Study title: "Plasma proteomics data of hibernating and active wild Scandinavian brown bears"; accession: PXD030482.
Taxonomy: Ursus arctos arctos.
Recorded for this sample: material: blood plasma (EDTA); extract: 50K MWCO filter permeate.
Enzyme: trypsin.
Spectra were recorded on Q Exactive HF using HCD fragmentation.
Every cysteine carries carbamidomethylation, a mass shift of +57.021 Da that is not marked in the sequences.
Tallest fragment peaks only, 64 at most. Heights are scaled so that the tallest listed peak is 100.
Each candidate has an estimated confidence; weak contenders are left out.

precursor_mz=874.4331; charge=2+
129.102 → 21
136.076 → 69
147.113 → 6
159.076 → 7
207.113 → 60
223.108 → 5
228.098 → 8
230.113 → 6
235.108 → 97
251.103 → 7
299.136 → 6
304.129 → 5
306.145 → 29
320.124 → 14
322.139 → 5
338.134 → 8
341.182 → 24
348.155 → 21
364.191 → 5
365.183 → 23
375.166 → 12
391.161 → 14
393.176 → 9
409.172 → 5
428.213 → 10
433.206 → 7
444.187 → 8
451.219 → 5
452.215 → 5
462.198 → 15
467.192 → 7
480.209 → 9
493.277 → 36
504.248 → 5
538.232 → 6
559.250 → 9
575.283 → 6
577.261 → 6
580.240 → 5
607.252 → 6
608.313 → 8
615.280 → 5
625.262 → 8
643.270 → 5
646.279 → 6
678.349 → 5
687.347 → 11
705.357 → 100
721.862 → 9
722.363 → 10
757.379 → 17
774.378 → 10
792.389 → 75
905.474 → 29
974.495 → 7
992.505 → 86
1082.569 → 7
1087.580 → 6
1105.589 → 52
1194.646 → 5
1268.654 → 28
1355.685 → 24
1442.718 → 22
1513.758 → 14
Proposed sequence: YAASSYLSLSPDKW(+31.99)K [0.90]
Formula: C80H118N18O26 | Calculated mass: 1746.8465 Da | Mass error: +3.0 ppm | Share of listed intensity explained: 89% | Bonds covered: 12 of 14 | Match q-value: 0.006 | Neutral mass: 1746.852 Da | Order taken from the database: Y1-A2, P11-D12
Matched peaks: 147.113: y1, 365.183: y2, 493.277: y3, 705.357: y5, 792.389: y6, 905.474: y7, 992.505: y8, 1105.589: y9, 1268.654: y10, 1355.685: y11, 678.349: y11++, 1442.718: y12, 721.862: y12++, 1513.758: y13, 757.379: y13++, 235.108: b2, 306.145: b3, 393.176: b4, 480.209: b5, 643.270: b6, 129.102: y1-H2O, 348.155: y2-NH3, 687.347: y5-H2O, 774.378: y6-H2O, 974.495: y8-H2O, 1087.580: y9-H2O, 375.166: b4-H2O, 462.198: b5-H2O, 625.262: b6-H2O, 207.113: a2, 452.215: a5, 615.280: a6, 159.076: internal AS, 223.108: internal SY-CO, 230.113: internal AAS, 251.103: internal SY, 320.124: internal SSY-H2O, 338.134: internal SSY, 341.182: internal PDK, 409.172: internal ASSY, 428.213: internal SPDK, 451.219: internal SSYL, 559.250: internal PDKW(+31.99), 136.076: imm(Y), 722.363: y12++ isotope